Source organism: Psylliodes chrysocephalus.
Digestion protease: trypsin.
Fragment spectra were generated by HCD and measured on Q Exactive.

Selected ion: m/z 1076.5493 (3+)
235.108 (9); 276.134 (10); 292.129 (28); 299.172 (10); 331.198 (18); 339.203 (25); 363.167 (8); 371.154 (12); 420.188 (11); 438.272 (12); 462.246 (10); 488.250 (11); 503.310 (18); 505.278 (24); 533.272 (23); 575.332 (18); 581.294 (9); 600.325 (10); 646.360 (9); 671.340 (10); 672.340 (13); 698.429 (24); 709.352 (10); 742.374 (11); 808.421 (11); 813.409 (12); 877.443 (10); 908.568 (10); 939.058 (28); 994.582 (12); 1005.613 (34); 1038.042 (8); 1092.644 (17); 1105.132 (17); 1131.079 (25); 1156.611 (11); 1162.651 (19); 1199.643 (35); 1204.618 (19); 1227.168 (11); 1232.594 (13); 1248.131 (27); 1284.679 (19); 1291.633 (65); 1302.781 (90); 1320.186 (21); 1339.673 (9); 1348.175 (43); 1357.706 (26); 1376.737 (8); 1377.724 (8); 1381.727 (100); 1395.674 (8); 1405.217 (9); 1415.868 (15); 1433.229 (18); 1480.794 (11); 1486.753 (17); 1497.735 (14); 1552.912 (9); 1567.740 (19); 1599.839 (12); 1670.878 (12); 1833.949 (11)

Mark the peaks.
331.198 y3 +PSK
1199.643 y10
600.325 y10++
1357.706 y12 +GT
1486.753 y13 +E
1599.839 y14 +L
1670.878 y15 +A
1833.949 y16 +Y
1038.042 y18++ +LQ
1131.079 y20++ +GE
1204.618 y21++ +F
1248.131 y22++ +S
1291.633 y23++ +S
1348.175 y24++ +L
1433.229 y26++ +GL
235.108 b2 +AY
292.129 b3 +G
363.167 b4 +A
420.188 b5 +G
533.272 b6 +L
646.360 b7 +L
1497.735 b28++
1339.673 y24-NH3++
505.278 a6
299.172 int. GAGL

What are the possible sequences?
* AYGAGLLSSFGELQYALEGTPEIRPFEPSK, probability 0.99
Further peaks fit a co-eluting peptide: MIEQGLVPQPIFSFYLNR [z=2] - b6 672.340, y9 1156.611, y10 1284.679, y11 1381.727, y12 1480.794